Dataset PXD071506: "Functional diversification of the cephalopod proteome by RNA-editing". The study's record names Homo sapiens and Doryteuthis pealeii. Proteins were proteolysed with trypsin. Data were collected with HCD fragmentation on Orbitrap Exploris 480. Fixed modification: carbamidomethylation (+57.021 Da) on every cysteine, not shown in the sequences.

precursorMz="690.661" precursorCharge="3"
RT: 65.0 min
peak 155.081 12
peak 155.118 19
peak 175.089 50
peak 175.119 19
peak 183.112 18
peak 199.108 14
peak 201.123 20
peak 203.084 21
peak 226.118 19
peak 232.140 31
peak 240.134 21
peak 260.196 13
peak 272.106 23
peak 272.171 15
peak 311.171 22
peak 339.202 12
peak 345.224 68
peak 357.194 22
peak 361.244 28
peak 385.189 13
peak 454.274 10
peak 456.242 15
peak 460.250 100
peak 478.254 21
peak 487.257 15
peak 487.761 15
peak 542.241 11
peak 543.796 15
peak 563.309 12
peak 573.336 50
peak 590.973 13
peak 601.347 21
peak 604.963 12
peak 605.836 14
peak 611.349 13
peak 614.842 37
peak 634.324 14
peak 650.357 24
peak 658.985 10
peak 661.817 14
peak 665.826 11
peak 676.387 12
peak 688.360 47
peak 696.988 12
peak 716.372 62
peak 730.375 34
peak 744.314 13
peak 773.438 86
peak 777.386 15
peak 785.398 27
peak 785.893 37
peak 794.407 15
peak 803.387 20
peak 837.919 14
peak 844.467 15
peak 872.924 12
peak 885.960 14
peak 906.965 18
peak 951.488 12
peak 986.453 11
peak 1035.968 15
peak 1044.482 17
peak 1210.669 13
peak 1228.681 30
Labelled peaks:
- 175.089: a2+
- 203.084: b2+
- 260.196: y2+
- 272.106: b3-H3PO4+
- 361.244: y3+
- 385.189: b4-H3PO4+
- 456.242: int(PTEK)
- 605.836: y11-H2O++
- 614.842: y11++
- 650.357: y12++
- 676.387: y6+
- 730.375: y13++
- 744.314: b7-H3PO4+
- 773.438: y7+
- 785.398: y14-H2O++
- 785.893: y14-NH3++
- 794.407: y14++
- 1210.669: y11-H2O+
- 1228.681: y11+
Rank 1: AMS(ph)LQCAPTEKPLSDTIK
Certainty: 0.99
Modified residues: phosphorylation on S3
Elemental formula: C84H145N22O32PS2
Calculated monoisotopic mass: 2068.9574 Da
Intensity explained: 35%
Residues the ladder does not order: A1-M2, S3-L4, P8-K11, L13-D15, I17-K18